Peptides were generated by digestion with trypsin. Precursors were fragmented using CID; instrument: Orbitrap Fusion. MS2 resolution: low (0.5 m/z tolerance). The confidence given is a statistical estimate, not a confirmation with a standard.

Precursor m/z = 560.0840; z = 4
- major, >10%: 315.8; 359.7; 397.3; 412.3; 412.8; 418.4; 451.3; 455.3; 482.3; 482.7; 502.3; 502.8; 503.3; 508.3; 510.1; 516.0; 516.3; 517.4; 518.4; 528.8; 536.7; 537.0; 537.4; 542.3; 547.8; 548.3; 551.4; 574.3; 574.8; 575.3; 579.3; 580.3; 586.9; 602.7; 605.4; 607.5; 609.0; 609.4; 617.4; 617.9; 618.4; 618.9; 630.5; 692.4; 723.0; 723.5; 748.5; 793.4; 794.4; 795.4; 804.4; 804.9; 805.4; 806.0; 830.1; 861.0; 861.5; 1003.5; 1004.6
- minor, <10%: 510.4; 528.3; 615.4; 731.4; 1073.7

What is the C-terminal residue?
Arginine [R].

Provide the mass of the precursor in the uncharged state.
Take the m/z, subtract 1.00728, multiply what remains by 4, and you get 2236.307 Da.

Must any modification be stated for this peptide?
Yes. To be listed: an iTRAQ 8-plex tag on the N-terminus and an iTRAQ 8-plex tag on K6.

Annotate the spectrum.
579.3 is y4; 692.4 is y5 +I; 793.4 is y6 +T; 1003.5 is y8 +PI; 502.3 is y8(2+); 804.4 is y11(2+) +NGK(itraq8); 861.0 is y12(2+) +N; 574.3 is y12(3+); 418.4 is b1 +(itraq8)-L; 517.4 is b2 +V; 617.9 is b6(2+); 723.0 is b8(2+) +PI; 830.1 is b10(2+) +TI; 518.4 is b2 13C; 580.3 is y4 13C; 794.4 is y6 13C; 1004.6 is y8 13C

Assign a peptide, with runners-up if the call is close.
(itraq8)-LVNNGK(itraq8)PITIFQER
Match confidence: 99%
Also possible: none found

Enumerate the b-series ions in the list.
b1, b2, b6, b8 and b10.

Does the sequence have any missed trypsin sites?
Zero missed sites.

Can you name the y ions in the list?
y4, y5, y6, y8, y11 and y12.